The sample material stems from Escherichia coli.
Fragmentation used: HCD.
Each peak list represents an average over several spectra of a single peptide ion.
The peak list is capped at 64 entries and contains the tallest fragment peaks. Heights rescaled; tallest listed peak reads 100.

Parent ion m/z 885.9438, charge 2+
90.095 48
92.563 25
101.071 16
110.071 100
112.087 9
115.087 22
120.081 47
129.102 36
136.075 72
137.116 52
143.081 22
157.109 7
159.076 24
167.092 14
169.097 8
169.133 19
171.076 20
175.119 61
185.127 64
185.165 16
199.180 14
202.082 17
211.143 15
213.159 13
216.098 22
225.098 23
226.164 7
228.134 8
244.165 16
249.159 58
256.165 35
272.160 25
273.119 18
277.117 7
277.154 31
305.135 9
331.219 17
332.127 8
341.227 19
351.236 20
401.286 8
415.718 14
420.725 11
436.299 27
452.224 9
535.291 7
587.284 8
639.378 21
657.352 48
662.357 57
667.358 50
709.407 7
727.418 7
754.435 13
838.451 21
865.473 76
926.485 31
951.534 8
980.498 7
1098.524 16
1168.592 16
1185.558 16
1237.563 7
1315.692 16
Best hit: SAIVNTSGN[+0.9840]GDCHIILR
Confidence: almost certain, 99%
Elemental formula: C73H123N23O26S; Monoisotopic mass: 1769.8730 Da; Explained intensity: 21%; Cleavages seen: 8 of 16; Protein's organism: Escherichia coli
Annotated peaks: 110.071 (Imm-H), 175.119 (y1+), 926.485 (y8+), 272.160 (b3+), 159.076 (b2+), 244.165 (a3+), 1185.558 (y11+), 1098.524 (y10+), 754.435 (y6+), 112.087 (Imm-R-NH3), 401.286 (y3+), 157.109 (y1-H2O+)